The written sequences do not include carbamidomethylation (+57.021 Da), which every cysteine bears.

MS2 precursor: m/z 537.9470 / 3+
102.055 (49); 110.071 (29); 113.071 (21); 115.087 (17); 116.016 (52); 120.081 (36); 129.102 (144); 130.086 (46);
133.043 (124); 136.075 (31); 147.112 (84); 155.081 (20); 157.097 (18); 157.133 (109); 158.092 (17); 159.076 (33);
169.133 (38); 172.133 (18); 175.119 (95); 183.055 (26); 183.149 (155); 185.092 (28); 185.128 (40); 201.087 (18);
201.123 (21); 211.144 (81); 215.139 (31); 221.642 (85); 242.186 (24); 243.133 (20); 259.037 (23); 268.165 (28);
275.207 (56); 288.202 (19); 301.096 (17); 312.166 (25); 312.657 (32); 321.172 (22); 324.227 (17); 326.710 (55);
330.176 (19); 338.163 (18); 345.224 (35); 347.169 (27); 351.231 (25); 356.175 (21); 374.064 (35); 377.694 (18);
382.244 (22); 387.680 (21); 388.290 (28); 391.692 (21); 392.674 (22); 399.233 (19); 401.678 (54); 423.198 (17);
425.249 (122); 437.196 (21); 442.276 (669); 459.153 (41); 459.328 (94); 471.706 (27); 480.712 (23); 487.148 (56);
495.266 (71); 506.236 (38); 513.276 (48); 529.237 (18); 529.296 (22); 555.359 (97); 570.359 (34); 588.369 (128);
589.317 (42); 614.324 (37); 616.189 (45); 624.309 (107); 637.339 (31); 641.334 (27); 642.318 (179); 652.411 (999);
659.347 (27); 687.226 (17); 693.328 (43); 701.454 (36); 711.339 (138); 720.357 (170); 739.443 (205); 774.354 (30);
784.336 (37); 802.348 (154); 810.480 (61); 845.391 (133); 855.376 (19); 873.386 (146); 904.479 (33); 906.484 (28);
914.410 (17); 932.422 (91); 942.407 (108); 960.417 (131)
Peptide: ELRGGECASPLPGLR, 99%
PTMs: only the fixed ones
Formula: C67H114N22O22S
Calculated monoisotopic mass: 1610.8199 Da
Error: -0.4 ppm
Share of listed intensity explained: 67%
Cleavages seen: 12 of 14
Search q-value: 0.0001
Source protein: Latent-transforming growth factor beta-binding protein 4 (LTBP4, Q8N2S1)
Position in protein: 292-306
Taxon: Homo sapiens
Measured neutral mass: 1610.819 Da
Order not shown by the fragments: E1-L2
Matched peaks:
- a1, 102.055
- immonium C(cam), 133.043
- int. PG, 155.081
- int. SP-CO, 157.097
- y1-NH3, 158.092
- int. AS, 159.076
- y1, 175.119
- int. PL-CO, 183.149
- int. SP, 185.092
- int. PL, 211.144
- a2, 215.139
- y4++, 221.642
- b2, 243.133
- int. LPG, 268.165
- y2, 288.202
- b6-H2O++, 312.657
- y6++, 326.710
- y3, 345.224
- b7-H2O++, 392.674
- b3, 399.233
- b7++, 401.678
- y4-NH3, 425.249
- b8++, 437.196
- y4, 442.276
- b9-H2O++, 471.706
- b9++, 480.712
- b5-H2O, 495.266
- b5, 513.276
- b10++, 529.237
- y5, 555.359
- a6, 614.324
- b6-H2O, 624.309
- b6, 642.318
- y6, 652.411
- y7, 739.443
- a7, 774.354
- b7-H2O, 784.336
- b7, 802.348
- y8, 810.480
- a8, 845.391
- b8-H2O, 855.376
- b8, 873.386
- a9, 932.422
- b9-H2O, 942.407
- b9, 960.417

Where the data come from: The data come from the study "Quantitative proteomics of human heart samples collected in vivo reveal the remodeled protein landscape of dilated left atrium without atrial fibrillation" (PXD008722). The biological material was derived from Homo sapiens. The sample: material: right atrium biopsy; clinical group: mitral valve regurgitation; fraction: 12. The enzyme used for digestion was trypsin. Mass spectrometer Q Exactive, fragmentation HCD.